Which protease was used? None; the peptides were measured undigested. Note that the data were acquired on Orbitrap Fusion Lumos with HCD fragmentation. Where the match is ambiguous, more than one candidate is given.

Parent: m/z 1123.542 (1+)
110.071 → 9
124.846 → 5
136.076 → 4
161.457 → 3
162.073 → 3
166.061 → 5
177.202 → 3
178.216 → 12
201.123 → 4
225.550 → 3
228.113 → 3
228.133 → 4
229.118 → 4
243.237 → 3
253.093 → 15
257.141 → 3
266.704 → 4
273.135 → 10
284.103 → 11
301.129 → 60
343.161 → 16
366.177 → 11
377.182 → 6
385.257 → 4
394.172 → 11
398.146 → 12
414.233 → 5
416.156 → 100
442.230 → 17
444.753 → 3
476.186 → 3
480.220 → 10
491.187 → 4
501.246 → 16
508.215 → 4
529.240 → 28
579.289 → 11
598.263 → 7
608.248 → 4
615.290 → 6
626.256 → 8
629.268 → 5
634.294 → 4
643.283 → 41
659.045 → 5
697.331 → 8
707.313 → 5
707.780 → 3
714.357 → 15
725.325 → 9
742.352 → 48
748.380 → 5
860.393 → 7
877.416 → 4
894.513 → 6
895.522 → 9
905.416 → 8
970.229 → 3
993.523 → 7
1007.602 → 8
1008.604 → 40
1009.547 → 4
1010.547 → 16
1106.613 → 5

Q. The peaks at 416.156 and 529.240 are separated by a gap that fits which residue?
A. With a residue mass of 113.084, leucine or isoleucine (L/I) matches the gap of 113.084.

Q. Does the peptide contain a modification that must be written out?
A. No modification to report.

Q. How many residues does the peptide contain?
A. 9 amino acid residues.

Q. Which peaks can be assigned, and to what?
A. 110.07 -> immonium H | 136.08 -> immonium Y | 201.12 -> y2-H2O | 228.13 -> internal-IN | 229.12 -> internal-DI | 253.09 -> internal-HD | 273.14 -> a2 | 301.13 -> b2 | 343.16 -> internal-DIN | 366.18 -> internal-HDI | 377.18 -> internal-NVY | 416.16 -> b3 | 442.23 -> internal-DINV | 480.22 -> internal-HDIN | 501.25 -> a4 | 529.24 -> b4 | 615.29 -> a5 | 626.26 -> b5-NH3 | 643.28 -> b5 | 714.36 -> a6 | 725.33 -> b6-NH3 | 742.35 -> b6 | 877.42 -> a7 | 905.42 -> b7

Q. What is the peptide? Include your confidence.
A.
1. YHDINVYSL (0.99)

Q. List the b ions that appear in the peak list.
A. b2, b3, b4, b5, b6 and b7.

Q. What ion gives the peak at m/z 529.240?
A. m/z 529.240 = b4; the first 4 residues (YHDI), charge 1+.

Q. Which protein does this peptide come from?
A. CCR4-NOT transcription complex subunit 1 (CNOT1, A5YKK6), residues 1359 to 1367.

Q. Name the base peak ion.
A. Peak at m/z 416.156, assigned b3: the first 3 residues (YHD), charge 1+.